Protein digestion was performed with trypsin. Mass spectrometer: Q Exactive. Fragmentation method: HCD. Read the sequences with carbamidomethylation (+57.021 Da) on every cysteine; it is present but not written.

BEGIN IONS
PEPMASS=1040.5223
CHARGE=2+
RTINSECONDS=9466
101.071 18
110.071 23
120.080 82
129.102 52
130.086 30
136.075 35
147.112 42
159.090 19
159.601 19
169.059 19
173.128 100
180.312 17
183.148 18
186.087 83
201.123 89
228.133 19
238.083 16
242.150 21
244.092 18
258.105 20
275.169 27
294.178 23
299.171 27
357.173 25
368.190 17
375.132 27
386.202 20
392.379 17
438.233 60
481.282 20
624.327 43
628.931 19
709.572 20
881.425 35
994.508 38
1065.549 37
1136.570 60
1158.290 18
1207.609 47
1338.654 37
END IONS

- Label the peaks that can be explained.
  y1 +K 147.11; y2 +F 294.18; y4 +SG 438.23; y6 +SV 624.33; y8 +QE 881.43; y9 +L 994.51; y10 +A 1065.55; y11 +A 1136.57; y12 +A 1207.61; y13 +M 1338.65; b2 +SI 201.12; b4 +GQ 386.20; y1-H2O 129.10; y1-NH3 130.09; b4-H2O 368.19; b5-H2O 481.28; a2 173.13; internal GQ 186.09; internal LN 228.13; internal NE 244.09; internal QE 258.11; internal LNE 357.17; internal NEM 375.13; imm Q 101.07; imm F 120.08

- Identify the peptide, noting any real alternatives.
  1. SIGQLNEMAAALQESVSGFK - 99%

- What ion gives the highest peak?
  Identity of m/z 173.128: a2 - the first 2 residues (SI), charge 1+, minus CO.

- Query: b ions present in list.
  b2 and b4.

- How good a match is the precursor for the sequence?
  Calculated m/z: 1040.5226; error: -0.3 ppm.

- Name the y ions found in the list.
  y1, y2, y4, y6, y8, y9, y10, y11, y12 and y13.